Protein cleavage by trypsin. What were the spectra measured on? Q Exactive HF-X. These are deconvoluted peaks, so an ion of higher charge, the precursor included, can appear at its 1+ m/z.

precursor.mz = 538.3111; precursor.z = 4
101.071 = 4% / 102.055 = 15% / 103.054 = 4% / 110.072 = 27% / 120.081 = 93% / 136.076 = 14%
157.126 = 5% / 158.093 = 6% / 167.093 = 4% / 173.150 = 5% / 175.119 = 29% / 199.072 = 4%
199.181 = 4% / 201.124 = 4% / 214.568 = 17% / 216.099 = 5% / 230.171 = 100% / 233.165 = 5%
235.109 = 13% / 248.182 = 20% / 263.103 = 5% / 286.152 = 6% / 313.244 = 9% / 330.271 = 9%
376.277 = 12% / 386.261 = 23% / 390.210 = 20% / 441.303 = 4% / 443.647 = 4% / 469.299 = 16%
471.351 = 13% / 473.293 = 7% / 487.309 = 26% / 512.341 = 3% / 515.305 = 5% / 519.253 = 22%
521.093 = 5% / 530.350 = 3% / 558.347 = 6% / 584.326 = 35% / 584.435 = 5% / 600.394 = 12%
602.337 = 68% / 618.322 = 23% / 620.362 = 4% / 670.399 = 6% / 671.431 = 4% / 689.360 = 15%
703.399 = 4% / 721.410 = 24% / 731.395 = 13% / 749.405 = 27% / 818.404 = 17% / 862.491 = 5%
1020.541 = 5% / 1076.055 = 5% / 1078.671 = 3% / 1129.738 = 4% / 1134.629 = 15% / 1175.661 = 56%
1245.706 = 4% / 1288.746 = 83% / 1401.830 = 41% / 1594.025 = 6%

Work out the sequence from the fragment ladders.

For precursor m/z 538.3111 and charge 4+: neutral mass 2149.215 Da.

y ladder (C-terminus first), start = water + proton (19.018):
y1 175.119: +156.101 = R
y3 390.210: +215.091 = perhaps N + T, or Q + S (order unknown)
y4 519.253: +129.043 = E
y5 618.322: +99.069 = V
y6 689.360: +71.038 = A
y7 818.404: +129.044 = E
y8 1175.661: +357.257 = K(+229.16)
y9 1288.746: +113.085 = L/I
y10 1401.830: +113.084 = L/I
From the end of the y ladder to the whole peptide (MH+): 748.39 = a stretch of undetermined residues

b ions, from the N-terminus, starting at a proton (1.007):
b2 487.309: +486.302 = perhaps E + K(+229.16) (order unknown)
b3 602.337: +115.028 = D
b4 749.405: +147.068 = F
b5 862.491: +113.086 = L/I

Putting the steps together: [gap 486.302]DFLLK(tmt)EAVE[gap 215.091]R. This is not a full sequence. L is written for L/I.

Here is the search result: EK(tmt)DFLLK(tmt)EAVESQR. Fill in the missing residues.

486.302 Da is EK(tmt), whose residues add up to 486.300.
215.091 Da is SQ, whose residues add up to 215.091.
Total: 2149.215 Da calculated, 2149.215 Da from the precursor.

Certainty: near certain
Labelled peaks: imm(Q) (101.071), a1 (102.055), imm(F) (120.081), y1-NH3 (158.093), y1 (175.119), int. SQ (216.099), intact tag (230.171), int. DF-CO (235.109), int. DF (263.103), y2-NH3 (286.152), y3 (390.210), b2-H2O (469.299), int. LK(tmt) (471.351), int. K(tmt)D (473.293), b2 (487.309), y4 (519.253), int. K(tmt)EA (558.347), b3-H2O (584.326), int. LLK(tmt) (584.435), int. LK(tmt)E (600.394), b3 (602.337), y5 (618.322), int. K(tmt)DF (620.362), int. LK(tmt)EA (671.431), y6 (689.360), a4 (721.410), b4-H2O (731.395), b4 (749.405), y7 (818.404), b5 (862.491), y8 (1175.661), y9 (1288.746), y10 (1401.830)